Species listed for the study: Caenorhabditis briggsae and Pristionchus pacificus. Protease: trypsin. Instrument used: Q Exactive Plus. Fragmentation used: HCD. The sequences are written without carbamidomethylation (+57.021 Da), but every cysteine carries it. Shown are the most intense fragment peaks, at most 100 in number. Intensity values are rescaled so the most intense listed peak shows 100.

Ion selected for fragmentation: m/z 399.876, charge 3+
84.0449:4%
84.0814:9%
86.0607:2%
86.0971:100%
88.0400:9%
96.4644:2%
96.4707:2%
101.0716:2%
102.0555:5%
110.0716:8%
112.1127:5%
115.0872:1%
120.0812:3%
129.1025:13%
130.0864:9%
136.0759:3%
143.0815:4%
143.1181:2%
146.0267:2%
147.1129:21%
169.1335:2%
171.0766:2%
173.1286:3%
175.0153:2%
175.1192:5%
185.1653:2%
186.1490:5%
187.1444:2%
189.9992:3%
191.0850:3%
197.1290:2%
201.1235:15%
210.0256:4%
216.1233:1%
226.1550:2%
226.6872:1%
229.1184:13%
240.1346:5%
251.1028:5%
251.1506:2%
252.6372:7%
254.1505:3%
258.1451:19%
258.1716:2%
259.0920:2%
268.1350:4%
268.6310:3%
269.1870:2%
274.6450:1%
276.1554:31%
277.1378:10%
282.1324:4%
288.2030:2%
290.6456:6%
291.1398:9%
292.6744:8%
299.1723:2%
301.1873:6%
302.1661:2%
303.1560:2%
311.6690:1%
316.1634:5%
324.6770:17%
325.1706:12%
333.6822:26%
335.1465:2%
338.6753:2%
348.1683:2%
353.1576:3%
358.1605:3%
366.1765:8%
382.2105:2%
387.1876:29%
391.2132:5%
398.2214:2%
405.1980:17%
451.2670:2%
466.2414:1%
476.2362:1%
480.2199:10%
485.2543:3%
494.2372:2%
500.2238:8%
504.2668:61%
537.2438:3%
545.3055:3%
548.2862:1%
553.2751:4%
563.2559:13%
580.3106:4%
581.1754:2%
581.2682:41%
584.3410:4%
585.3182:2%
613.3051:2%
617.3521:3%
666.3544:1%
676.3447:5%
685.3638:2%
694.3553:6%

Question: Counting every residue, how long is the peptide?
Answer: 10 residues long.

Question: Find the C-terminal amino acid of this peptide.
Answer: K, that is, lysine.

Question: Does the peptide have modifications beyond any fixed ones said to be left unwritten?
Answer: No, none.

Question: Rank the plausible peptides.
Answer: DLHNTLVEEK
Est. probability: 0.99

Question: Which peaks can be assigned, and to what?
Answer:
147.1129	y1
276.1554	y2
405.1980	y3
504.2668	y4
252.6372	y4^2
617.3521	y5
485.2543	y8^2
229.1184	b2
366.1765	b3
480.2199	b4
581.2682	b5
291.1398	b5^2
694.3553	b6
129.1025	y1-H2O
130.0864	y1-NH3
258.1451	y2-H2O
387.1876	y3-H2O
348.1683	b3-H2O
563.2559	b5-H2O
282.1324	b5-H2O^2
676.3447	b6-H2O
338.6753	b6-H2O^2
88.0400	a1
201.1235	a2
553.2751	a5
666.3544	a6
251.1506	int(LH)
259.0920	int(EE)
335.1465	int(HNT-H2O)
353.1576	int(HNT)
358.1605	int(VEE)
466.2414	int(LHNT)
84.0449	imm E-H2O
84.0814	imm K-NH3
86.0971	imm L/I
102.0555	imm E
110.0716	imm H

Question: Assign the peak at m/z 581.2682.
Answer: At m/z 581.2682 the ion is b5, which denotes the first 5 residues (DLHNT), charge 1+.

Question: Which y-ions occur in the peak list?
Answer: y1, y2, y3, y4, y5 and y8.

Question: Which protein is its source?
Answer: Thioredoxin-related transmembrane protein 1 (WBGene00280427, A0A2A6C190, Pristionchus pacificus), residues 156 to 165.